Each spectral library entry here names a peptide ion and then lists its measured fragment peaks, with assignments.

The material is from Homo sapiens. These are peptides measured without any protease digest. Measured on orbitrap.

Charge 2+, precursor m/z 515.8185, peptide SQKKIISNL
  72.08;118
  74.06;43
  84.04;55 "immonium Q-NH3"
  84.08;762 "immonium K-NH3"
  86.10;1000 "immonium L/I"
  87.06;45 "immonium N"
  101.07;29 "immonium Q"
  101.11;71 "immonium K"
  105.07;299
  110.07;203
  129.10;849
  132.10;146 "y1+"
  136.08;244
  165.05;39
  166.09;39
  181.06;103
  182.08;73
  188.10;22 "a2+"
  197.16;21
  199.07;59 "b2-NH3+"
  200.14;22
  201.12;45
  202.08;131
  212.09;56
  216.10;257 "b2+"
  229.12;119 "y2-NH3+"
  230.11;29
  231.15;21
  239.15;130
  240.13;21
  246.14;108 "y2+"
  257.20;53
  260.20;75
  266.16;24
  270.15;82
  315.17;24 "y3-H2O+"
  316.15;78 "y3-NH3+"
  333.18;64 "y3+"
  373.21;26
  381.15;23
  384.24;42 "b7-H2O++"
  394.22;62
  419.24;27
  424.24;26
  432.75;22
  436.77;28
  441.24;27
  449.75;95
  450.27;79 "b8++"
  454.28;52 "b4-H2O+"
  458.75;50
  472.29;48 "b4+"
  483.36;66 "internal KKII"
  484.30;25
  501.02;53
  510.25;22
  525.31;24
  567.36;60 "b5-H2O+"
  570.40;26
  585.37;172 "b5+"
  622.33;83
  640.34;24
  641.34;70
  642.31;23
  670.46;131 "a6+"
  672.42;25
  679.36;27
  680.35;20
  684.44;23
  685.42;59
  687.43;85
  688.45;21
  698.46;188 "b6+"
  699.45;63
  702.43;23
  751.40;28
  753.42;28
  754.43;120
  767.48;38 "b7-H2O+"
  769.41;96
  770.40;121
  785.49;92 "b7+"
  786.48;32
  787.43;24
  798.50;54 "y7-NH3+"
  815.53;296 "y7+"
  854.51;73
  882.50;169 "b8-NH3+"
  899.52;25 "b8+"
  900.51;497
  901.50;163
  902.49;57
  917.54;273
  925.58;39 "y8-H2O+"
  985.61;167
  989.47;26
  1012.60;135
  1013.58;26
  1030.62;811 "p+"
  1051.63;52
ID confidence: 99%

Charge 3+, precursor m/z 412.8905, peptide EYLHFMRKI
  86.10;570 "immonium L/I"
  102.05;51 "a1+"
  110.07;496 "immonium H"
  120.08;191 "immonium F"
  129.10;50
  136.08;400 "immonium Y"
  138.07;15
  153.07;19
  166.06;80
  166.09;19
  178.13;15
  202.09;30
  218.00;22
  218.02;13
  223.16;61 "internal LH-CO"
  234.12;60
  247.11;411
  249.16;22
  251.12;12
  251.15;181 "internal LH"
  257.14;64 "internal HF-CO"
  260.20;15 "y2+"
  265.12;44 "a2+"
  275.10;11 "b2-H2O+"
  277.83;12 "y6+++"
  285.13;62 "internal HF"
  295.65;18
  347.71;78 "y5++"
  369.19;12
  398.22;16 "internal LHF"
  399.27;14 "y3-NH3+"
  407.72;79 "y6-NH3++"
  416.29;32 "y3+"
  434.26;26
  455.26;19
  464.27;22 "y7-NH3++"
  472.78;121 "y7++"
  489.24;47 "b7++"
  497.25;43
  525.25;47 "b4-H2O+"
  544.28;44 "b8-H2O++"
  547.34;207 "y4+"
  554.32;14 "y8++"
  563.31;75 "internal FMRK"
  581.32;98
  631.37;10
  648.39;12
  672.31;13 "b5-H2O+"
  677.38;70 "y5-NH3+"
  694.40;583 "y5+"
  700.36;87
  718.38;249
  785.46;27
  831.47;1000 "y6+"
  1043.27;10
  1105.56;175 "b8+"
  1218.65;152
  1236.66;234 "p+"
ID confidence: 99%

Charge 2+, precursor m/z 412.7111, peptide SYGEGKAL
  60.04;31 "a1+"
  70.07;20
  72.08;27
  84.08;40 "immonium K-NH3"
  86.10;45 "immonium L/I"
  87.06;41
  129.10;186
  132.10;27 "y1+"
  136.08;200 "immonium Y"
  178.09;53
  186.12;257 "internal GK"
  187.07;27 "internal GE"
  223.11;1000 "a2+"
  251.10;71 "b2+"
  308.12;13 "b3+"
  331.23;23 "y3+"
  337.15;10
  354.18;57
  372.19;54 "internal GEGK"
  388.26;74 "y4+"
  415.23;17
  425.21;62
  443.22;138
  556.31;25 "y6-H2O+"
  574.32;186 "y6+"
ID confidence: 99%

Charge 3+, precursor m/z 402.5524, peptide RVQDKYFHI
  84.05;222 "immonium Q-NH3"
  84.08;410 "immonium K-NH3"
  86.10;803 "immonium L/I"
  101.07;40 "immonium Q"
  103.05;26
  107.05;50
  110.07;1000 "immonium H"
  112.09;20 "immonium R-NH3"
  119.05;36
  120.08;950 "b2-NH3++"
  121.06;20
  129.10;443
  132.10;196 "y1+"
  136.08;378 "immonium Y"
  138.07;17
  145.88;20
  156.08;65
  157.11;74
  164.05;23
  166.09;279
  179.93;16
  195.11;36
  198.60;15
  203.10;79
  207.10;66
  211.16;26
  212.01;17
  221.09;18
  223.11;108
  223.16;39
  226.12;97
  228.18;97 "a2+"
  239.10;163
  239.15;21 "b2-NH3+"
  241.08;21
  251.15;42 "y2-H2O+"
  256.18;191 "b2+"
  269.16;422 "y2+"
  273.20;75
  282.14;18
  285.13;179 "internal FH"
  292.18;31
  296.67;45
  303.15;18
  304.06;30
  320.17;57
  321.17;10
  329.10;27
  331.12;37
  337.15;26
  349.52;141
  356.24;33 "a3+"
  358.85;32
  367.21;21 "b3-NH3+"
  373.71;23
  384.24;172 "b3+"
  395.71;72 "b6++"
  396.24;49
  396.54;33 "p-H2O+++"
  405.26;43
  410.25;26
  416.23;151 "y3+"
  427.28;97
  430.19;27
  434.26;38
  441.73;40
  446.74;24
  448.20;191 "internal YFH"
  469.25;50 "b7++"
  478.77;39
  482.24;129 "b4-NH3+"
  483.25;38
  499.26;461 "b4+"
  514.77;29
  515.27;76
  516.29;109
  520.28;54
  521.29;146
  537.31;42
  565.29;25
  576.29;24
  579.29;133 "y4+"
  610.33;28 "b5-NH3+"
  627.36;190 "b5+"
  760.40;33
  762.42;210 "a6+"
  772.41;330 "b6-H2O+"
  790.42;27 "b6+"
  866.48;23
  909.50;503
  937.50;44 "b7+"
  1046.55;666 "a8+"
  1056.54;253 "b8-H2O+"
  1074.55;726 "b8+"
  1092.56;74
  1205.64;610 "p+"
ID confidence: 99%